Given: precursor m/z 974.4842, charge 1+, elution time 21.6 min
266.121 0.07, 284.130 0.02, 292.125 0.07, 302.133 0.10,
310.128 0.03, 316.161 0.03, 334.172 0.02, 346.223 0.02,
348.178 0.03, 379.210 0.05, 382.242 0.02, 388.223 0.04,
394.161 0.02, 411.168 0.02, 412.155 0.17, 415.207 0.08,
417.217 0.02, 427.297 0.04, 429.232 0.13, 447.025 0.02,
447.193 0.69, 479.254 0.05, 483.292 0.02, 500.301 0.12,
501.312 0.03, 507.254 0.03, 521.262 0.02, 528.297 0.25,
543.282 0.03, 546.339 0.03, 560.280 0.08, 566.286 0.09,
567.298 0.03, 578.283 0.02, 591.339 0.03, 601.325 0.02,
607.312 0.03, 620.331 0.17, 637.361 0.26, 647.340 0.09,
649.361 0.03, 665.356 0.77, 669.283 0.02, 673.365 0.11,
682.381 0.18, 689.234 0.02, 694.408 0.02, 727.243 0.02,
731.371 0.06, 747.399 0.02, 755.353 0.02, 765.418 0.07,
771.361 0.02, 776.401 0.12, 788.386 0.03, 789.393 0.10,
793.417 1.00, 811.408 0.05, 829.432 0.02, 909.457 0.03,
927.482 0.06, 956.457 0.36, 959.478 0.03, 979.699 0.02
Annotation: 310.13 (y2 +QY) | 447.19 (y3 +H) | 560.28 (y4 +L) | 673.37 (y5 +L) | 788.39 (y6 +D) | 302.13 (b3 +VSD) | 415.21 (b4 +L) | 528.30 (b5 +L) | 665.36 (b6 +H) | 793.42 (b7 +Q) | 292.13 (y2-H2O) | 771.36 (y6-NH3) | 647.34 (b6-H2O) | 776.40 (b7-NH3) | 500.30 (a5) | 637.36 (a6) | 765.42 (a7) | 956.46 (prec-H2O) | 266.12 (internal HQ) | 379.21 (internal LHQ) | 429.23 (internal SDLL) | 479.25 (internal DLLH) | 501.31 (a5 13C)
Best match: VSDLLHQY (99%)
PTMs: none | Theoretical neutral mass: 973.4869 Da | Precursor mass error: -10.2 ppm | Explained intensity: 73% | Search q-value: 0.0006 | Source protein: Proteasome subunit beta type-8 (PSMB8, P28062) | Observed mass: 973.477 Da | Order not shown by the fragments: V1-S2

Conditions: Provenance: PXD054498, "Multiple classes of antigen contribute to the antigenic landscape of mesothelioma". The sample was taken from Homo sapiens. The sample: material: pleural effusion cells; clinical group: epithelioid malignant pleural mesothelioma; extract: HLA class I peptides (W6/32 immunoprecipitation). The peptides were analyzed without enzymatic digestion. Data were collected on Bruker Daltonics timsTOF series.